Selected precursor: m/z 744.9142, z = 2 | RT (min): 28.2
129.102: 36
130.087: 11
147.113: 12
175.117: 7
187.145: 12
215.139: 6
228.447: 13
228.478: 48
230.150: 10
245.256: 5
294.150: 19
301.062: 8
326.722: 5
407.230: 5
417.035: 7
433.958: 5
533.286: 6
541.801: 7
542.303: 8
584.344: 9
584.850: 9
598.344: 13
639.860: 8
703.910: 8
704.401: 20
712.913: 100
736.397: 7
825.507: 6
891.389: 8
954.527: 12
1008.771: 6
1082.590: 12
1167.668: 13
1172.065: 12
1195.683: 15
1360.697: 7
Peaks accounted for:
129.102  y1-H2O+
130.087  y1-NH3+
147.113  y1+
230.150  y2-CH4SO+
294.150  y2+
407.230  y3+
533.286  b9-NH3++
541.801  b9++
542.303  b9++ 13C
598.344  b10++
712.913  prec-CH4SO++
736.397  prec-NH3++
825.507  b7+
954.527  b8+
1082.590  b9+
1195.683  b10+
Interpretation: KAVQRLEEQLM[+15.9949]K
Confidence: highly likely, 90%
PTMs: oxidation on M11 | Theoretical neutral mass: 1487.8130 Da | Error: +0.6 ppm | Bond coverage: 5 of 11 | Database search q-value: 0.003 | Protein: DNA topoisomerase 1 (TOP1, P11387) | Order taken from the database: K1-E7

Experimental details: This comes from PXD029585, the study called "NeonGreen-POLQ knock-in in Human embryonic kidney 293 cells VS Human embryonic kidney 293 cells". In terms of species, the sample is from Homo sapiens. Experimental condition: strain: HEK-293T; material: nuclear extract; extract: mNeonGreen-Trap immunoprecipitation. The proteins were cleaved with trypsin. MS/MS on Orbitrap Exploris 480, fragmentation by HCD.